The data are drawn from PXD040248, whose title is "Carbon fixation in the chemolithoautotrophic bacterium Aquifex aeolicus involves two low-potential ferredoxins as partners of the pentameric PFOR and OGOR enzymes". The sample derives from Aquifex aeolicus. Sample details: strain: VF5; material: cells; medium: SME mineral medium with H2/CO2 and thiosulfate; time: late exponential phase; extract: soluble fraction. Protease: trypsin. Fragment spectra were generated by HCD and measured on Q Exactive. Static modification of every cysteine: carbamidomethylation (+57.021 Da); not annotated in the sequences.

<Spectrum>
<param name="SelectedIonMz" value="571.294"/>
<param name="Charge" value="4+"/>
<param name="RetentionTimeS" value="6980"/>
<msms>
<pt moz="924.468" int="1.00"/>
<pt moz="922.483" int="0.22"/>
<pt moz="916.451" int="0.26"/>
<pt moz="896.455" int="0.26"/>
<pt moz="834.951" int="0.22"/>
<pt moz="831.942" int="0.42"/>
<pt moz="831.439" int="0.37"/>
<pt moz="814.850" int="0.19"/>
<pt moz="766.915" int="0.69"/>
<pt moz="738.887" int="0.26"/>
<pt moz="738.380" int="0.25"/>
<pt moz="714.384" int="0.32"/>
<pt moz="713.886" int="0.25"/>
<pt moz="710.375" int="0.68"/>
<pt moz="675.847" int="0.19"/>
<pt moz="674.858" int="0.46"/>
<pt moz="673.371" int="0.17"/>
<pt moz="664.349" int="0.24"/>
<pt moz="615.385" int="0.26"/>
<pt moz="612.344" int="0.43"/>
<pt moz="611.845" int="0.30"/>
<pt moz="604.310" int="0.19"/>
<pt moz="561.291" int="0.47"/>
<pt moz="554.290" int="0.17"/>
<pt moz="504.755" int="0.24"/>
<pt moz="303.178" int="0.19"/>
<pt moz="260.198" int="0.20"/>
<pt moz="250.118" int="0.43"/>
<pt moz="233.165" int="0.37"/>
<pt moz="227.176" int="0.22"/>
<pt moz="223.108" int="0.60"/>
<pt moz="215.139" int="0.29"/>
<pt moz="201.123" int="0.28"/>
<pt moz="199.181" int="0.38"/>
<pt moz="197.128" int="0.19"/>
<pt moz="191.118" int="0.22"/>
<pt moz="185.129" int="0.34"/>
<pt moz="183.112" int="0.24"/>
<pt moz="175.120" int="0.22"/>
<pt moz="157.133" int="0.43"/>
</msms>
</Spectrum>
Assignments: y1+ = 175.12, y2+ = 303.18, y8++ = 504.76, y9++ = 561.29, y11++ = 674.86, y12++ = 710.38, y13++ = 766.92, y14++ = 831.44, y16++ = 924.47, b2+ = 185.13, b9-H2O+ = 916.45, a2+ = 157.13, int(LI-CO) = 199.18, int(LI) = 227.18, y14++ 13C = 831.94
Match: IASYGEELANLIGERHPEQR
Posterior probability: 99%
PTMs: none
Molecular formula: C98H156N30O33
Bond coverage: 10 of 19
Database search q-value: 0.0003
Protein: Peptidoglycan associated lipoprotein (pal, O67903)
Precursor neutral mass: 2281.147 Da
Stretches of unproven order: I1-A2, S3-Y4, G5-E6, N10-L11, G13-E18